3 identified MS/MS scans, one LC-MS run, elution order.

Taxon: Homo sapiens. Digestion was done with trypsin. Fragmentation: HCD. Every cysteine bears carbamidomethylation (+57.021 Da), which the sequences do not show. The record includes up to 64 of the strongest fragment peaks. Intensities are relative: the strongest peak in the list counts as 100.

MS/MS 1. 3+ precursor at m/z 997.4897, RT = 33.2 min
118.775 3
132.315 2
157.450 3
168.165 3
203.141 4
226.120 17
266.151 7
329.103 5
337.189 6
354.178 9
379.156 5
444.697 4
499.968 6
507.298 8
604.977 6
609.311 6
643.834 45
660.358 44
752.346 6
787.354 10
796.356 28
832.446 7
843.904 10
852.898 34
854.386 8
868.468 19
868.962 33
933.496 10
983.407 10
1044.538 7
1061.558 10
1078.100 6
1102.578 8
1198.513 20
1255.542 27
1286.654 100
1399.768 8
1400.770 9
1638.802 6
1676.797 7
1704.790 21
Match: GEGDRGGGPAEGSAGPPAALPQQTATPETSVK
Assignment confidence: 90%
Lower-ranked matches: n/a
Precursor mass error: +3.2 ppm
Matched intensity: 80%
Cleavages seen: 10 of 31
Protein match: Myosin light chain kinase 2, skeletal/cardiac muscle (MYLK2, Q9H1R3)
Labelled peaks:
PQ internal 226.120
PPA internal 266.151
PPAA internal 337.189
PQQ internal 354.178
y12++ 643.834
y6 660.358
b19-H2O++ 787.354
b19++ 796.356
y8 832.446
b20-H2O++ 843.904
b20++ 852.898
b10 854.386
y17++ 868.468
y9 933.496
b11 983.407
y10-NH3 1044.538
y10 1061.558
b14 1198.513
b15 1255.542
y12 1286.654
y13 1399.768
y13 isotope 1400.770
a20 1676.797
b20 1704.790

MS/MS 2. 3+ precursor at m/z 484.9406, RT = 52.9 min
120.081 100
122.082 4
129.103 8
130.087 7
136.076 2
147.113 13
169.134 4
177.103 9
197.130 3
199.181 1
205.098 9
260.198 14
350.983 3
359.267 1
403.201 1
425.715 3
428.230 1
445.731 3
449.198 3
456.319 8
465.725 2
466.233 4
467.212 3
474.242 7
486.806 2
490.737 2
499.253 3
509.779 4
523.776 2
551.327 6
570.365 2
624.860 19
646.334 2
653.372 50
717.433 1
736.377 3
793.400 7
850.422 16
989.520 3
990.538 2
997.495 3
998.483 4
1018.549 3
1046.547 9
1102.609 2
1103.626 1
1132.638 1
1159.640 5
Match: FGFERVFNPVIK
Assignment confidence: 99%
Lower-ranked matches: n/a
Precursor mass error: +5.1 ppm
Matched intensity: 73%
Cleavages seen: 10 of 11
Protein match: Interleukin-18 receptor accessory protein (IL18RAP, O95256)
Labelled peaks:
F immonium 120.081
y1-H2O 129.103
y1-NH3 130.087
y1 147.113
PV-CO internal 169.134
a2 177.103
PV internal 197.130
b2 205.098
y2 260.198
y3 359.267
y4 456.319
y8++ 486.806
b8-NH3++ 490.737
b8++ 499.253
y9++ 551.327
y5 570.365
y10++ 624.860
y11++ 653.372
y6 717.433
b6 736.377
b8 997.495

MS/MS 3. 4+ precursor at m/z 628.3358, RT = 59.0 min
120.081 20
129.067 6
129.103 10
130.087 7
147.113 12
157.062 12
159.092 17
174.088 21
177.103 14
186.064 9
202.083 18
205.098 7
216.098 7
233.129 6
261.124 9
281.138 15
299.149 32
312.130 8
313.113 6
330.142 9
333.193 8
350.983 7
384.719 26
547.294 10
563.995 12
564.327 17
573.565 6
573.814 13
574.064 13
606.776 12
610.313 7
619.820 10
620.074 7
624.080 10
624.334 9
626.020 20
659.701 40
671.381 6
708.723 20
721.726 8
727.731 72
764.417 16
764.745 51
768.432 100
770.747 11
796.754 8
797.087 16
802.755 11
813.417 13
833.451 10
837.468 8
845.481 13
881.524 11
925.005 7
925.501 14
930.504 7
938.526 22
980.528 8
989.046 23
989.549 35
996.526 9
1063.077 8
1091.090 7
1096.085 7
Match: NSQGFTWNQLRITSRIFQWK
Assignment confidence: 90%
Lower-ranked matches: n/a
Precursor mass error: +6.5 ppm
Matched intensity: 45%
Cleavages seen: 8 of 19
Protein match: Interleukin-18 receptor accessory protein (IL18RAP, O95256)
Labelled peaks:
F immonium 120.081
y1-H2O 129.103
y1-NH3 130.087
y1 147.113
W immonium 159.092
a2 174.088
b2 202.083
b3-H2O 312.130
b3-NH3 313.113
b3 330.142
y2 333.193
y13+++ 563.995
y13+++ isotope 564.327
precursor-NH3++++ 624.080
precursor-NH3++++ isotope 624.334
y14+++ 626.020
y15+++ 659.701
y16+++ 708.723
y17+++ 727.731
y13++ 845.481
y14++ 938.526
y15-NH3++ 980.528
y15++ 989.046
y15++ isotope 989.549
y17++ 1091.090